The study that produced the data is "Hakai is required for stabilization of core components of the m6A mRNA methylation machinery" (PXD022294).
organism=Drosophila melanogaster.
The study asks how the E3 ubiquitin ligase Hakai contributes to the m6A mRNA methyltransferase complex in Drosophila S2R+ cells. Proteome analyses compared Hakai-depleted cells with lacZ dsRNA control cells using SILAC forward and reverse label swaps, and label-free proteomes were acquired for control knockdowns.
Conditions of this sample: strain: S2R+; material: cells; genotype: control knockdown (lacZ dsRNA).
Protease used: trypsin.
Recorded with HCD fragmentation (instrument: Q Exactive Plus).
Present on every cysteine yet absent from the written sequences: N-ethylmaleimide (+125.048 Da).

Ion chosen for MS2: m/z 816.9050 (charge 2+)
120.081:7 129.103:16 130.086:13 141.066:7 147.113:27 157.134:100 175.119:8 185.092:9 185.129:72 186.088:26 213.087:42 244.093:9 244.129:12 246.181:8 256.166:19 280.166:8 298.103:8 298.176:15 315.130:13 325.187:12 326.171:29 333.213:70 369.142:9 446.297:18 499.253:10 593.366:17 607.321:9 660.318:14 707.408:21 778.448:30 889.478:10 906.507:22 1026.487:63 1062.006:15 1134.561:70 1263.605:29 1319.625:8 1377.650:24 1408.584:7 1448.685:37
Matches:
* AIANECQANFISVK	99%
Modifications: only the fixed ones
Error: -1.4 ppm
Intensity explained: 71%
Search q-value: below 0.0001
Fragment ions: 120.081: Imm-F, 129.103: y1-H2O, 130.086: y1-NH3, 147.113: y1, 157.134: a2, 185.129: b2, 186.088: internal-AN, 244.093: internal-NE, 246.181: y2, 256.166: b3, 315.130: internal-ANE, 333.213: y3, 446.297: y4, 499.253: b5, 593.366: y5, 707.408: y6, 778.448: y7, 889.478: y8-NH3, 906.507: y8, 1134.561: y9, 1263.605: y10, 1377.650: y11, 1448.685: y12